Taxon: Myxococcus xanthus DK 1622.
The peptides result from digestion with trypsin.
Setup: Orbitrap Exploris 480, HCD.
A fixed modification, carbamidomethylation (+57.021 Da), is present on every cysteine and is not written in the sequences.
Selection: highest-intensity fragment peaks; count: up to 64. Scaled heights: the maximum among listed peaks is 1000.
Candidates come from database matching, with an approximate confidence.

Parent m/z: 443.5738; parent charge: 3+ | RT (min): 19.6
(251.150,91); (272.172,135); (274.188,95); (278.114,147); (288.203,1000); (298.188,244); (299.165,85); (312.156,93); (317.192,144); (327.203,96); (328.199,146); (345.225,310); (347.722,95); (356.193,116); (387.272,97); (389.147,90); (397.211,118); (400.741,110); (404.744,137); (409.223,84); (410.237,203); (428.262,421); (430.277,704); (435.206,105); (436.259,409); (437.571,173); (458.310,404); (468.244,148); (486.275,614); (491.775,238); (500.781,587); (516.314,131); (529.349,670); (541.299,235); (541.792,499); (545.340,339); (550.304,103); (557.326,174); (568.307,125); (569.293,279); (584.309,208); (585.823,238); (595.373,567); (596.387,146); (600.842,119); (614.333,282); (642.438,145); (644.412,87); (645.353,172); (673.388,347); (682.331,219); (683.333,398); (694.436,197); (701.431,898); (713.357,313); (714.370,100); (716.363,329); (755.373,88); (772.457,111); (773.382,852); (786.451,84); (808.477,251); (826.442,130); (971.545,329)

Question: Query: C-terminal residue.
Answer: The residue is arginine (R).

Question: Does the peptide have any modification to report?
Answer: Negative.

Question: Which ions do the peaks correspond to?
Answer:
- y2, 288.20
- y3, 345.23
- y4, 458.31
- y5, 595.37
- y5^2, 298.19
- y6, 694.44
- y6^2, 347.72
- y7, 808.48
- y7^2, 404.74
- y8, 971.55
- y8^2, 486.28
- y9^2, 550.30
- y10^2, 585.82
- y3-NH3, 328.20
- y9-NH3^2, 541.79
- b11-NH3^2, 569.29
- p-H2O^3, 437.57

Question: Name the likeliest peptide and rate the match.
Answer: GTAQYNVHLGLR
Assignment confidence: 99%
Could also be: nothing close

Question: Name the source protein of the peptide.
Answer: Non-ribosomal peptide synthase MxaA (MXAN_4525, Q1D3T0), residues 93 to 104.

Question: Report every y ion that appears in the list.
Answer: y2, y3, y4, y5, y6, y7, y8, y9 and y10.